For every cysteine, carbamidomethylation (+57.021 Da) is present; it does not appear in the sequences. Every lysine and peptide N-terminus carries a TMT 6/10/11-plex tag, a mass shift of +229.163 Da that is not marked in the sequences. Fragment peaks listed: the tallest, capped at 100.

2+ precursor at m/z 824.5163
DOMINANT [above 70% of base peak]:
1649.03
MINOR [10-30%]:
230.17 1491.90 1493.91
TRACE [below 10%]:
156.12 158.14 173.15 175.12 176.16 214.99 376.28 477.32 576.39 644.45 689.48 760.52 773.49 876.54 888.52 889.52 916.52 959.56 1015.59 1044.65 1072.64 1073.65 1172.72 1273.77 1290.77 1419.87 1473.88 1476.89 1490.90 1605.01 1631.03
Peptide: GKEDALVTK
Conf.: probable
PTMs: only the fixed ones
Elemental formula: C65[13C]12H133N14[15N]3O21
Theoretical neutral mass: 1647.0176 Da
Matched intensity: 24%
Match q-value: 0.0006
Residues whose order the peaks leave open: G1-K2
Annotated peaks: {"y(1)": 376.28, "y(2)": 477.32, "y(3)": 576.39, "y(4)": 689.48, "y(5)": 760.52, "b(2)": 644.45, "b(3)": 773.49, "b(4)": 888.52, "b(5)": 959.56, "b(6)": 1072.64, "a(6)": 1044.65, "whole tag": 230.17}

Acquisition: The sample material stems from Homo sapiens. The sample: strain: iPSC line with NKX2-1 GFP and SFTPC tdTomato reporters; material: iPSC-derived alveolar epithelial type 2 cells; genotype: doxycycline-inducible KRAS G12D in AAVS1; extract: whole proteome; tmt mix: doxycycline vs vehicle. The sample was digested using trypsin. MS/MS acquired on Q Exactive HF-X. The software merged each recognised isotope cluster into one peak at charge 1.